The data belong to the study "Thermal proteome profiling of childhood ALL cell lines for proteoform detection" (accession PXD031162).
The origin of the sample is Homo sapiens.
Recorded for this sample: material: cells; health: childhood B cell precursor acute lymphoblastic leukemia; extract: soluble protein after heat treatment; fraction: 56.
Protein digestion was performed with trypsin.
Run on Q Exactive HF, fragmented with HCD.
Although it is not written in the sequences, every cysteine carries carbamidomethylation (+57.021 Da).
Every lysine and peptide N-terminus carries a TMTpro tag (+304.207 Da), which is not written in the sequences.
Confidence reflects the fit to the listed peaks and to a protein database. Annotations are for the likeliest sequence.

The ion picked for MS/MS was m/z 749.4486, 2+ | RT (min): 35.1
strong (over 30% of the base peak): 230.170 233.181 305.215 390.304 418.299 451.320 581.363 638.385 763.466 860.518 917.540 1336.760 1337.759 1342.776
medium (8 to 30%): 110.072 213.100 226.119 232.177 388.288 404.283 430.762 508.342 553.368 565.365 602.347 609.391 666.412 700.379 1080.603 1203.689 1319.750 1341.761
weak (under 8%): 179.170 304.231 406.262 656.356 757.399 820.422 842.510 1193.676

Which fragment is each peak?
451.320,y1 +K
508.342,y2 +G
609.391,y3 +T
666.412,y4 +G
763.466,y5 +P
860.518,y6 +P
430.762,y6++
917.540,y7 +G
1080.603,y8 +Y
418.299,b1 +L
581.363,b2 +Y
638.385,b3 +G
842.510,y6-H2O
390.304,a1
553.368,a2
305.215,intact tag

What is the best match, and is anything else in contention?
LYGPPGTGK
Match probability: 0.99

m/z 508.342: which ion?
The m/z 508.342 peak is y2, meaning the last 2 residues (GK), charge 1+.

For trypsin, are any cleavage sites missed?
None.

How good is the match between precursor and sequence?
The expected m/z is 749.4497, making the error -1.4 ppm.